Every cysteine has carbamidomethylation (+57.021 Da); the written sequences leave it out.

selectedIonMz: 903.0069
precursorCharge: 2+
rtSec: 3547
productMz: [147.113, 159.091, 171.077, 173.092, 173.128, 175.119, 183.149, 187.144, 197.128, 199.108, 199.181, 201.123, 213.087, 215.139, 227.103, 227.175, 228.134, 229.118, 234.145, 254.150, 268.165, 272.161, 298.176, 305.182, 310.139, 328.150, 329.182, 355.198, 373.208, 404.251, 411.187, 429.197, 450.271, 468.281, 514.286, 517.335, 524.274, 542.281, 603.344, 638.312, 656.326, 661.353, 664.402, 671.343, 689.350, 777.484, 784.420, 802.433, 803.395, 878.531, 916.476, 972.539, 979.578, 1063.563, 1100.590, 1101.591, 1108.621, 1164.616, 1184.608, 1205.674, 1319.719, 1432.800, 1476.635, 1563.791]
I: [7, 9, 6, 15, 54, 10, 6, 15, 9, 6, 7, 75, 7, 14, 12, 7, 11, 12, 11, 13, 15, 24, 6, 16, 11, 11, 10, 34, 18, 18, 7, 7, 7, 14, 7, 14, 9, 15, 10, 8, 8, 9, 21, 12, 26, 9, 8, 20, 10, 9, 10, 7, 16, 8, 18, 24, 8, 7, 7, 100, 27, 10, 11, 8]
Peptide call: TVATLNPETTLFIVASK
Confidence: 99%
PTMs: none
Monoisotopic mass: 1803.9982 Da
Mass error: +0.6 ppm
Intensity explained: 70%
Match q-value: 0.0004
Neutral mass: 1803.999 Da
Order not fixed by the main ion series: T1-V2
Peak annotations: [(147.113, "y(1)"), (173.092, "int AT"), (173.128, "a(2)"), (187.144, "int TL-CO"), (197.128, "int TL-H2O"), (199.108, "int PE-CO"), (201.123, "b(2)"), (215.139, "int TL"), (227.103, "int PE"), (228.134, "int LN"), (234.145, "y(2)"), (254.150, "b(3)-H2O"), (272.161, "b(3)"), (305.182, "y(3)"), (310.139, "int PET-H2O"), (328.150, "int PET"), (329.182, "int TLN"), (355.198, "b(4)-H2O"), (373.208, "b(4)"), (404.251, "y(4)"), (429.197, "int PETT"), (468.281, "b(5)-H2O"), (517.335, "y(5)"), (542.281, "int PETTL"), (603.344, "y(11)++"), (664.402, "y(6)"), (689.350, "int PETTLF"), (777.484, "y(7)"), (878.531, "y(8)"), (979.578, "y(9)"), (1108.621, "y(10)"), (1205.674, "y(11)"), (1319.719, "y(12)"), (1432.800, "y(13)")]

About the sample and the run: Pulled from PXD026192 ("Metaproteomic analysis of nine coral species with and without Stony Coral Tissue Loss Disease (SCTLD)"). Protease: trypsin. Mass spectrometer: Orbitrap Fusion Lumos.